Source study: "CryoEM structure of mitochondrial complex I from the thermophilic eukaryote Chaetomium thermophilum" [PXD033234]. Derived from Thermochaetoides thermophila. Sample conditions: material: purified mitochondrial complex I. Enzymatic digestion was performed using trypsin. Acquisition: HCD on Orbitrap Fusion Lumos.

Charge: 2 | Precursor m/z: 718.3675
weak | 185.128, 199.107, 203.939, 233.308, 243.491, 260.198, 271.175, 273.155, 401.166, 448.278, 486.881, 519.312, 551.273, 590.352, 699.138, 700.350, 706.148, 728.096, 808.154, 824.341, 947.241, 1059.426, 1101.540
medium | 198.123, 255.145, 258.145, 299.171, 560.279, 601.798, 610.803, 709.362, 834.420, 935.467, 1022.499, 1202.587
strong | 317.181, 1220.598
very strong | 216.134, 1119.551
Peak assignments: 260.198 (y2+ +LK), 448.278 (y4+ +ST), 519.312 (y5+ +A), 590.352 (y6+ +A), 834.420 (y8+ +DE), 935.467 (y9+ +T), 1022.499 (y10+ +S), 1119.551 (y11+ +P), 560.279 (y11++), 1220.598 (y12+ +T), 610.803 (y12++), 216.134 (b2+ +SK), 317.181 (b3+ +T), 1101.540 (y11-H2O+), 551.273 (y11-H2O++), 1202.587 (y12-H2O+), 601.798 (y12-H2O++), 198.123 (b2-H2O+), 199.107 (b2-NH3+), 299.171 (b3-H2O+), 709.362 (p-H2O++), 401.166 (int(PSTD))
Putative peptide: SKTPSTDEAASTLK 99%
Formula: C59H102N16O25 | Measured neutral mass: 1434.720 Da